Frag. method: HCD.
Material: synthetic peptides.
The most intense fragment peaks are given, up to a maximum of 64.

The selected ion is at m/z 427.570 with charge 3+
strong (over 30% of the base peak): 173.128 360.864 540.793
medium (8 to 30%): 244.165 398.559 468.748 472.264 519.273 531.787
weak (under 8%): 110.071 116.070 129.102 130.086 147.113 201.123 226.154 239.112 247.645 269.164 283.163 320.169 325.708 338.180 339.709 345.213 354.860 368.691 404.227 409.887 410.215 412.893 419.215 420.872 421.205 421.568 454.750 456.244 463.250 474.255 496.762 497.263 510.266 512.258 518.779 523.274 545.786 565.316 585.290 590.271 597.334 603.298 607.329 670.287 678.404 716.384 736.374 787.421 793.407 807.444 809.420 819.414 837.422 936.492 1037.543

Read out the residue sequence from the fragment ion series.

At charge 3+, a precursor m/z of 427.570 gives a neutral mass of 1279.688 Da.

y series (read from the C-terminus; start 19.018, water plus a proton):
y1 147.113: +128.095 = K
y2 244.165: +97.052 = P
y3 345.213: +101.048 = T
y4 474.255: +129.042 = E
y5 603.298: +129.043 = E
y6 716.384: +113.086 = L/I
y7 787.421: +71.037 = A
Spacing between the final y ion and MH+: 493.27 = a gap of unknown composition

Take a proton (1.007) as the start and read the b series from the N-terminus:
b2 201.123: +200.116 = a gap that may be L/I + S, or T + V (this step gives no order)
b3 338.180: +137.057 = H
b5 565.316: +227.136 = a gap that may be A + R, or L/I + N, or Q + V (this step gives no order)
b6 678.404: +113.088 = L/I
b7 807.444: +129.040 = E
b8 936.492: +129.048 = E
b9 1037.543: +101.051 = T
From the last b ion to the whole peptide (MH+ - H2O): 225.14 = a gap that may be K + P (this step gives no order)

From b 338.180, y 787.421 and the neutral mass: 156.10 = R

Partial sequence: <200.116>HRALEETPK. Each L may be isoleucine.

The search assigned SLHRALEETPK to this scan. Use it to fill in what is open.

SL accounts for the 200.116 gap (calc. 200.116).
Peptide mass: 1279.688 Da (calculated).

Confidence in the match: confident
Matched peaks:
m/z 110.071: Imm-H
m/z 129.102: y1-H2O
m/z 130.086: y1-NH3
m/z 147.113: y1
m/z 173.128: a2
m/z 201.123: b2
m/z 226.154: y2-H2O
m/z 244.165: y2
m/z 247.645: b4++
m/z 283.163: b5++
m/z 320.169: b3-H2O
m/z 338.180: b3
m/z 339.709: b6++
m/z 345.213: y3
m/z 360.864: y9+++
m/z 398.559: y10+++
m/z 404.227: b7++
m/z 421.568: precursor-H2O+++
m/z 456.244: y4-H2O
m/z 468.748: b8++
m/z 472.264: y8++
m/z 474.255: y4
m/z 510.266: b9-H2O++
m/z 519.273: b9++
m/z 531.787: y9-H2O++
m/z 540.793: y9++
m/z 565.316: b5
m/z 585.290: y5-H2O
m/z 597.334: y10++
m/z 603.298: y5
m/z 678.404: b6
m/z 716.384: y6
m/z 787.421: y7
m/z 807.444: b7
m/z 936.492: b8
m/z 1037.543: b9